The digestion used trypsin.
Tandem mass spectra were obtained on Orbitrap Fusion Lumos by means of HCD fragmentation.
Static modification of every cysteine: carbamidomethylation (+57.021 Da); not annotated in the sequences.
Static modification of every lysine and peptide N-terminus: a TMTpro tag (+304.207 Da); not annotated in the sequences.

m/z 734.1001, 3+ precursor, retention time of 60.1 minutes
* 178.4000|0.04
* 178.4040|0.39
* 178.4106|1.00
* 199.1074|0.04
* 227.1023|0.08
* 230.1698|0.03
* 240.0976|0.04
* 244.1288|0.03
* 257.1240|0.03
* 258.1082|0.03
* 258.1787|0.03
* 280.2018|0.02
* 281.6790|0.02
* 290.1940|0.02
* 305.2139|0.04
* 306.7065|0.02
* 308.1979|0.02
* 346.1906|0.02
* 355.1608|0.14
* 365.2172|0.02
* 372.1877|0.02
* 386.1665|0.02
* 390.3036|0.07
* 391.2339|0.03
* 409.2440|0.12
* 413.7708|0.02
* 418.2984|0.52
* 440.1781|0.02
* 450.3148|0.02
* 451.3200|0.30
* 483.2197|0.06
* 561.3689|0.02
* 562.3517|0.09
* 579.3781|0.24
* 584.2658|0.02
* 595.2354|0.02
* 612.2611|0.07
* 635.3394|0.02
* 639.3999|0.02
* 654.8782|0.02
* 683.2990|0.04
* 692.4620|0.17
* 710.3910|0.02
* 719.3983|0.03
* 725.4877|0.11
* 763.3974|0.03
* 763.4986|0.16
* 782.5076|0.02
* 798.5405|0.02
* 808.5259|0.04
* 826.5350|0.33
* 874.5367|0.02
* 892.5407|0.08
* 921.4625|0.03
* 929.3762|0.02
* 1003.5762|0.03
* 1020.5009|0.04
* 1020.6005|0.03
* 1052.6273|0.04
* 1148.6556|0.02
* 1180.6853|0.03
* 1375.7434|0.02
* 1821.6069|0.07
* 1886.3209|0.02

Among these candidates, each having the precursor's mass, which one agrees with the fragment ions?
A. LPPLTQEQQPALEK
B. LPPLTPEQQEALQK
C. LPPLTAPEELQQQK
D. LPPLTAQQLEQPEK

It's B: LPPLTPEQQEALQK. In terms of matched b and y ions, the counts are 4 for A, 13 for B, 6 for C and 4 for D.

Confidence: 0.99
Explained peaks: y(1) 451.3200, y(2) 579.3781, y(2)^2+ 290.1940, y(3) 692.4620, y(4) 763.4986, y(5) 892.5407, y(6) 1020.6005, y(7) 1148.6556, b(1) 418.2984, b(4) 725.4877, b(5) 826.5350, b(7) 1052.6273, b(8) 1180.6853, y(2)-H2O 561.3689, y(2)-NH3 562.3517, y(2)-NH3^2+ 281.6790, y(5)-H2O 874.5367, y(6)-NH3 1003.5762, b(5)-H2O 808.5259, a(1) 390.3036, a(5) 798.5405, internal TP 199.1074, internal PE 227.1023, internal EQ-H2O 240.0976, internal QQ 257.1240, internal EQ 258.1082, internal PPL 308.1979, internal PEQ 355.1608, internal EQQ 386.1665, internal PPLT 409.2440, internal PEQQ 483.2197, internal PEQQE 612.2611, internal PPLTPE 635.3394, internal PEQQEA 683.2990, whole tag 305.2139